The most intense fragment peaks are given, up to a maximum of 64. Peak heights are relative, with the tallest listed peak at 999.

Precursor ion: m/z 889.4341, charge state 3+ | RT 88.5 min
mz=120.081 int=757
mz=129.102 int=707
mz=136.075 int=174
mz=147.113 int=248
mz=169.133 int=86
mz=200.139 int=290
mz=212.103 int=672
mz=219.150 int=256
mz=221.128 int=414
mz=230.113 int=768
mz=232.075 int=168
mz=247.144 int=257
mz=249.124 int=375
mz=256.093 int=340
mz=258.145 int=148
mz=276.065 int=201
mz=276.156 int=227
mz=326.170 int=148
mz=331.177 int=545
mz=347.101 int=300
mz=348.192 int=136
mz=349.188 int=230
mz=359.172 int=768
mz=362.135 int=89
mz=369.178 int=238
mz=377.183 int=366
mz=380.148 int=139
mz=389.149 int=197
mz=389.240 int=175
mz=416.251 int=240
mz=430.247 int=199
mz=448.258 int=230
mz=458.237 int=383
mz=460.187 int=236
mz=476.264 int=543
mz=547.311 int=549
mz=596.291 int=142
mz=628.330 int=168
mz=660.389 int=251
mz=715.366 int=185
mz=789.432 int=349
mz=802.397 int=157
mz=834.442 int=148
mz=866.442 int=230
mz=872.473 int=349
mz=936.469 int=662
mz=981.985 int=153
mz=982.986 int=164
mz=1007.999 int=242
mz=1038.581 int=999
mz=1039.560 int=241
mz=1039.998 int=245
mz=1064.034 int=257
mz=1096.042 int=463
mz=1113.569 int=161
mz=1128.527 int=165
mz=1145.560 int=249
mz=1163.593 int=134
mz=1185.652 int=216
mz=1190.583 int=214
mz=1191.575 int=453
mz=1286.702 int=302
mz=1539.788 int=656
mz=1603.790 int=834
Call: GATFVIDC[Carbamidomethyl]AKPVEDNIM[Oxidation]EIASLEK
Estimated probability: 90%
Modifications: carbamidomethylation on C8 and oxidation on M17
Matched intensity: 70%
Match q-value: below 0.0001
Species: Solanum lycopersicum
Measured neutral mass: 2665.280 Da
Peaks accounted for: 1603.790 = y14, 230.113 = b3, 359.172 = b4-H2O, 120.081 = immonium F, 129.102 = y1-H2O, 212.103 = b3-H2O, 936.469 = y8, 1539.788 = y14-CH4SO, 547.311 = y5, 476.264 = y4, 1096.042 = b20^2+, 221.128 = internal TF-CO, 458.237 = b5-H2O, 249.124 = internal TF, 377.183 = b4, 872.473 = y8-CH4SO, 789.432 = y7, 347.101 = internal DC[Carbamidomethyl]A, 200.139 = internal AK, 247.144 = internal FV, 219.150 = internal FV-CO, 660.389 = y6, 1145.560 = y20^2+, 147.113 = y1, 460.187 = internal IDC[Carbamidomethyl]A, 349.188 = a4, 866.442 = y15^2+, 276.156 = y2, 276.065 = internal DC[Carbamidomethyl], 389.149 = internal IDC[Carbamidomethyl], 389.240 = y3, 232.075 = internal C[Carbamidomethyl]A, 1113.569 = y20-CH4SO^2+, 802.397 = y14^2+, 981.985 = y17^2+, 834.442 = y15-CH4SO^2+, 326.170 = internal PVE, 258.145 = y2-H2O, 348.192 = internal TFV, 1163.593 = y10
Probable second peptide in the scan: YSEITFPILSPDPATK [z=2] - 380.148 = b3, 416.251 = y4, 628.330 = y6, 715.366 = y7, 1038.581 = y10, 1185.652 = y11, 1286.702 = y12

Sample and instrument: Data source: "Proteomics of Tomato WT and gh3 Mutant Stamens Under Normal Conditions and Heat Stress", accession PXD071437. Species sampled: Solanum lycopersicum. Experimental condition: strain: Micro-Tom; material: stamens from 10 mm floral buds. Enzyme used for proteolysis: trypsin. Note that the instrument was Q Exactive.